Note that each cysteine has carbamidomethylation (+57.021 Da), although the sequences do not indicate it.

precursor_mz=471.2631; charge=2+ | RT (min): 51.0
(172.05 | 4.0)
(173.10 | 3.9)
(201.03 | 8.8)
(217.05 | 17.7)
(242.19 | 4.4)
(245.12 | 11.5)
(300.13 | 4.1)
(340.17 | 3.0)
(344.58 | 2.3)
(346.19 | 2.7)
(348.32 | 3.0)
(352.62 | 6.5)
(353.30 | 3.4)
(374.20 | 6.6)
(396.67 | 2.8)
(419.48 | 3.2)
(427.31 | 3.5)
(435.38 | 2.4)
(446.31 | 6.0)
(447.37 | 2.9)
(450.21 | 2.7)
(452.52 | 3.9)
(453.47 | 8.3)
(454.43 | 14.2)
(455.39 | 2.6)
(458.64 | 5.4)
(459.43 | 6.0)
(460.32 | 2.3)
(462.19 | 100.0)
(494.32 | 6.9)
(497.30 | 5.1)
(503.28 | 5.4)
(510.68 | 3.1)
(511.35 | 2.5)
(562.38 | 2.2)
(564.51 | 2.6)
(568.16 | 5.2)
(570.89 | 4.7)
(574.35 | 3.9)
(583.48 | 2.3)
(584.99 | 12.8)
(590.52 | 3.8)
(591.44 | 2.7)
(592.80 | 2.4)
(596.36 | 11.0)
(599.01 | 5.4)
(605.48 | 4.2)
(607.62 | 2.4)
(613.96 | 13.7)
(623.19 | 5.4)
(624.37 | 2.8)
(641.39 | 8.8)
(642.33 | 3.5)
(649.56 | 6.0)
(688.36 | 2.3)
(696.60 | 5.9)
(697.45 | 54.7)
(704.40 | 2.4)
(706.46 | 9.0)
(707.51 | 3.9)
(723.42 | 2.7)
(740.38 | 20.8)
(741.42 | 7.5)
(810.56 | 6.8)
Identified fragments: 462.19 = parent-18^2; 697.45 = y6; 217.05 = a2; 245.12 = b2; 596.36 = y5; 810.56 = y7; 497.30 = y4; 427.31 = b4-18; 346.19 = b3; 688.36 = b6
Peptide candidates:
* MLTVDQVK[+8.0142] [95%]
Modified residues: a heavy SILAC label on K8
Calculated mass: 940.5143 Da
Error: -2.8 ppm
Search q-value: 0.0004
Taxon: Staphylococcus aureus
Precursor neutral mass: 940.512 Da

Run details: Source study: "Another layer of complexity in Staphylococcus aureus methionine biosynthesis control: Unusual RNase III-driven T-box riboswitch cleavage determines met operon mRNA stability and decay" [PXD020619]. The sample under study is from Staphylococcus aureus subsp. aureus str. Newman. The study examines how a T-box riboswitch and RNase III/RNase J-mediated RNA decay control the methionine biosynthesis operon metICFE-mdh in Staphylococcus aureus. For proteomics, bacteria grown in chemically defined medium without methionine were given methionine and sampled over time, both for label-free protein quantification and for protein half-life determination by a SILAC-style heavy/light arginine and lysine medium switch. Digestion was done with trypsin. Acquired with CID fragmentation. Fragments were measured at unit resolution, so match them within 0.5 m/z.